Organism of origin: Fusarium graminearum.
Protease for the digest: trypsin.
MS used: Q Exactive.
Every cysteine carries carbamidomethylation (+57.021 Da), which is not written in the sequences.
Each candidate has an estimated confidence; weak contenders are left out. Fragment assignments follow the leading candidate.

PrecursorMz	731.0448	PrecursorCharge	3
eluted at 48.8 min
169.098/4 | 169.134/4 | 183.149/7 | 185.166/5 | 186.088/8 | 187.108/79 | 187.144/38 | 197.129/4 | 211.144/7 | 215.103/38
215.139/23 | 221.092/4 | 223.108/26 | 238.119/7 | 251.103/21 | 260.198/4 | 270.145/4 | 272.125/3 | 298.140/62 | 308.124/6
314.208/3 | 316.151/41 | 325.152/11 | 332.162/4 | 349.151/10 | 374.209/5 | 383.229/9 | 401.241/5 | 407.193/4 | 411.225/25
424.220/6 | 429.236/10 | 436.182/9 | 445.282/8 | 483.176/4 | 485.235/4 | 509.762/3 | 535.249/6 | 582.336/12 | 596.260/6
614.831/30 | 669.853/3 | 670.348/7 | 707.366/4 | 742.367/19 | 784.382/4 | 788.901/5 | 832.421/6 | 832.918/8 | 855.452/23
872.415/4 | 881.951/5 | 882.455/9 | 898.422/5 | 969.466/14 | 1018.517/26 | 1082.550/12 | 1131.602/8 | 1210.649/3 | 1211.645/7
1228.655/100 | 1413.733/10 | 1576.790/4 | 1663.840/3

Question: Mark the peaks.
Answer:
- 260.198: y2 +IK
- 445.282: y4 +NA
- 582.336: y5 +H
- 742.367: y6 +C
- 855.452: y7 +L
- 1018.517: y8 +Y
- 509.762: y8(2+)
- 1131.602: y9 +L
- 1228.655: y10 +P
- 614.831: y10(2+)
- 1413.733: y12 +GQ
- 707.366: y12(2+)
- 1576.790: y13 +Y
- 788.901: y13(2+)
- 1663.840: y14 +S
- 832.421: y14(2+)
- 881.951: y15(2+) +V
- 215.103: b2 +DV
- 316.151: b3 +T
- 429.236: b4 +I
- 314.208: y3-NH3
- 670.348: y11-NH3(2+)
- 298.140: b3-H2O
- 411.225: b4-H2O
- 187.108: a2
- 401.241: a4
- 183.149: internal PL-CO
- 186.088: internal GQ
- 187.144: internal TI-CO
- 197.129: internal TI-H2O
- 211.144: internal PL
- 215.139: internal TI
- 221.092: internal YG
- 223.108: internal SY-CO
- 251.103: internal SY
- 308.124: internal SYG
- 349.151: internal YGQ
- 374.209: internal PLY
- 407.193: internal VSYG
- 436.182: internal SYGQ
- 483.176: internal CHNA
- 784.382: internal PLYLCH
- 832.918: y14(2+) isotope
- 882.455: y15(2+) isotope

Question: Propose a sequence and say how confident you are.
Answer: {"DVTIVSYGQPLYLCHNAIK": "near certain"}

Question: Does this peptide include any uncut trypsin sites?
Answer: There are none.

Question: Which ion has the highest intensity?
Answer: The peak at m/z 1228.655 comes from y10, that is, the last 10 residues (PLYLCHNAIK), charge 1+.

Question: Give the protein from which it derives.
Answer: 3-methyl-2-oxobutanoate dehydrogenase (2-methylpropanoyl-transferring) (MDCFG202_LOCUS142624, A0A9N8NH48, Gibberella zeae), residues 281 to 299 (shared; other genes: 1).